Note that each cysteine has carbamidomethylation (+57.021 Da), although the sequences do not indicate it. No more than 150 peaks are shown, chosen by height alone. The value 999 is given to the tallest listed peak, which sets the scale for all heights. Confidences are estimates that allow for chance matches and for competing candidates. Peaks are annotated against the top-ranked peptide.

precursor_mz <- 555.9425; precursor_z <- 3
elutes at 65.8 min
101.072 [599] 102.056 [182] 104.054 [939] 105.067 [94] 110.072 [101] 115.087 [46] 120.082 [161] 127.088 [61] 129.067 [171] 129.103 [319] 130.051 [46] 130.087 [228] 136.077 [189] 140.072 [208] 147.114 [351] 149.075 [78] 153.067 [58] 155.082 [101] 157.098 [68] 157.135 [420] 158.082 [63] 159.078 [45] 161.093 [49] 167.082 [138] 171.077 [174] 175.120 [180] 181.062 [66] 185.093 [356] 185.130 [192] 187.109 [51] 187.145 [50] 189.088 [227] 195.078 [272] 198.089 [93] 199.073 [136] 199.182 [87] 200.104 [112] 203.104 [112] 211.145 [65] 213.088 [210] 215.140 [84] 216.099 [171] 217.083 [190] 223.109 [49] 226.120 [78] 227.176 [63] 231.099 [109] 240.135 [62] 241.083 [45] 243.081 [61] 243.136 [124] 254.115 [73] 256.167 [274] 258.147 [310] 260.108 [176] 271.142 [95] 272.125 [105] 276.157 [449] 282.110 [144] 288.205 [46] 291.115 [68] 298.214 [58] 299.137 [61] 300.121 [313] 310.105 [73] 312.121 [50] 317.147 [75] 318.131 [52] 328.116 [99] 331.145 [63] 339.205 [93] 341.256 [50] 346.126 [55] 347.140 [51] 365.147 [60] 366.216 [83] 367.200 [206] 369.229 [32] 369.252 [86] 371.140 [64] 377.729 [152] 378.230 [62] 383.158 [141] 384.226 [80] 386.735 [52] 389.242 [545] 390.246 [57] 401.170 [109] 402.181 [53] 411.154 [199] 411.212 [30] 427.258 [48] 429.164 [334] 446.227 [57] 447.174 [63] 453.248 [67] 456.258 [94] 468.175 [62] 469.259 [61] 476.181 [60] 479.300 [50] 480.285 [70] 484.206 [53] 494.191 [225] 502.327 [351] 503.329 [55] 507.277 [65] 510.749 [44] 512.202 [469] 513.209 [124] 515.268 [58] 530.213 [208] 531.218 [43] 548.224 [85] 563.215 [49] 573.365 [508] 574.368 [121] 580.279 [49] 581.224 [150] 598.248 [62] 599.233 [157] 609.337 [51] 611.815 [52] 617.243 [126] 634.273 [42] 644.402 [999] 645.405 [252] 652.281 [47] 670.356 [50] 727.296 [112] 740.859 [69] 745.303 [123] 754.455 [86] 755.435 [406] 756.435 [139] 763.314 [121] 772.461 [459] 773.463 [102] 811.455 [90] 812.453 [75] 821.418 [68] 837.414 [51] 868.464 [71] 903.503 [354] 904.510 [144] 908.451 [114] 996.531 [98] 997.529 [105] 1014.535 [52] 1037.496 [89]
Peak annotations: 147.114 is y1; 276.157 is y2; 389.242 is y3; 502.327 is y4; 573.365 is y5; 644.402 is y6; 772.461 is y7; 386.735 is y7^2+; 903.503 is y8; 231.099 is b2; 346.126 is b3; 447.174 is b4; 548.224 is b5; 763.314 is b7; 129.103 is y1-H2O; 130.087 is y1-NH3; 258.147 is y2-H2O; 754.455 is y7-H2O; 755.435 is y7-NH3; 377.729 is y7-H2O^2+; 1014.535 is y9-NH3; 507.277 is y9-H2O^2+; 213.088 is b2-H2O; 328.116 is b3-H2O; 429.164 is b4-H2O; 530.213 is b5-H2O; 617.243 is b6-H2O; 745.303 is b7-H2O; 102.056 is a1; 203.104 is a2; 318.131 is a3; 157.135 is internal AL-CO; 161.093 is internal TS-CO; 171.077 is internal TS-H2O; 185.130 is internal AL; 189.088 is internal TS; 198.089 is internal SQ-H2O; 199.073 is internal TN(deam)-H2O; 199.182 is internal LL-CO; 200.104 is internal QA; 215.140 is internal LE-CO; 216.099 is internal SQ; 217.083 is internal TN(deam); 227.176 is internal LL; 243.136 is internal LE; 256.167 is internal AAL; 260.108 is internal QM; 271.142 is internal QAA; 298.214 is internal ALL; 299.137 is internal TSQ-H2O; 317.147 is internal TSQ; 331.145 is internal MQA; 347.140 is internal SQM; 369.252 is internal AALL; 384.226 is internal QAAL; 402.181 is internal MQAA; 427.258 is internal ALLE; 101.072 is Q immonium; 104.054 is M immonium; 378.230 is y7-H2O^2+ 13C; 390.246 is y3 13C; 503.329 is y4 13C; 531.218 is b5-H2O 13C; 574.368 is y5 13C; 645.405 is y6 13C; 756.435 is y7-NH3 13C; 773.463 is y7 13C; 904.510 is y8 13C
Proposed sequence: ETN(deam)TTSQMQAALLEK
Estimated probability: 0.99
Mods: deamidation on N3
Molecular formula: C68H116N18O28S
Calculated mass: 1664.7927 Da
Bond coverage: 12 of 14
Protein: EMILIN-1 (EMILIN1, Q9Y6C2)
Order not fixed by the main ion series: E1-T2, S6-Q7

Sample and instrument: The sample comes from Homo sapiens. Cell-derived extracellular matrix decellularized, digested and analysed by multidimensional LC-MS/MS on a Q Exactive, with TMT 6-plex/7-plex isobaric labelling for quantitation. The sample: material: cell-derived extracellular matrix. Enzyme: trypsin. Tandem mass spectra were obtained by HCD.